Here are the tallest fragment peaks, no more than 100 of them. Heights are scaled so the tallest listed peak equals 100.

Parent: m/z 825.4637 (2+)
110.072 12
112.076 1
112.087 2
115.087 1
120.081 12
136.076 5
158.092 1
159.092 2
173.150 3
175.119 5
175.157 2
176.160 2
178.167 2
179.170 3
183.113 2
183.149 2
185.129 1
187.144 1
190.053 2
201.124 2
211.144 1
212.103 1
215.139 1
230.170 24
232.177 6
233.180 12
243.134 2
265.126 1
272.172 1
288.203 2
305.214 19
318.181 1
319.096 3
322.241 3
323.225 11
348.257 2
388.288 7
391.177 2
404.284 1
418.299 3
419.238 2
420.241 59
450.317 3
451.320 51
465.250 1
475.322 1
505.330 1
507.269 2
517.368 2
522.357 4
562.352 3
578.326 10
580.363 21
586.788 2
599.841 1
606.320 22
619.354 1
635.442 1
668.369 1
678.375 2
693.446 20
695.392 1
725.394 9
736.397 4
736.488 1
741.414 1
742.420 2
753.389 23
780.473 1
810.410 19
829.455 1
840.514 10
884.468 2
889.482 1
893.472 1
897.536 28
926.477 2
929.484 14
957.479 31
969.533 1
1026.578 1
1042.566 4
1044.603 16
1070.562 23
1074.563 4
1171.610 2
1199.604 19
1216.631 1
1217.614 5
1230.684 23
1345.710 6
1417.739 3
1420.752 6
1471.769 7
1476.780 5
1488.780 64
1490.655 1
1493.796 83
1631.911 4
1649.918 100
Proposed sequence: (tmtpro)-DWFGFLEK(tmtpro), almost certain
Mods: a TMTpro tag on the N-terminus and a TMTpro tag on K8
Share of listed intensity explained: 60%
From protein: Astrocytic phosphoprotein PEA-15 (PEA15, A0A9F5JC97)
Residues: 70-77
Species: Python bivittatus
Neutral mass: 1648.913 Da
Fragment ions:
parent	1649.92
b1	420.24
y1	451.32
b5	957.48
y5	897.54
b6	1070.56
y7	1230.68
b3	753.39
b2	606.32
y2	580.36
y3	693.45
b7	1199.60
b4	810.41
tag ion	305.21
y6	1044.60
a5	929.48
Imm-F	120.08
a2	578.33
y4	840.51
a3	725.39
a6	1042.57
y2-H2O	562.35
internal WFG	391.18
Imm-W	159.09
internal LE	243.13
a7	1171.61
internal LE-CO	215.14
internal FGFL	465.25
internal GFL	318.18

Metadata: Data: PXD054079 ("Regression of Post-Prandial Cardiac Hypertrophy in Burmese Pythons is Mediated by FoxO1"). The sample comes from Python bivittatus. Sample conditions: material: heart ventricle tissue; mixed: pooled feeding timepoints (TMT multiplex). Proteins were cut into peptides with trypsin. Data were collected on Q Exactive HF-X. Fragment m/z values are singly charged equivalents where a charge could be assigned, and as recorded otherwise.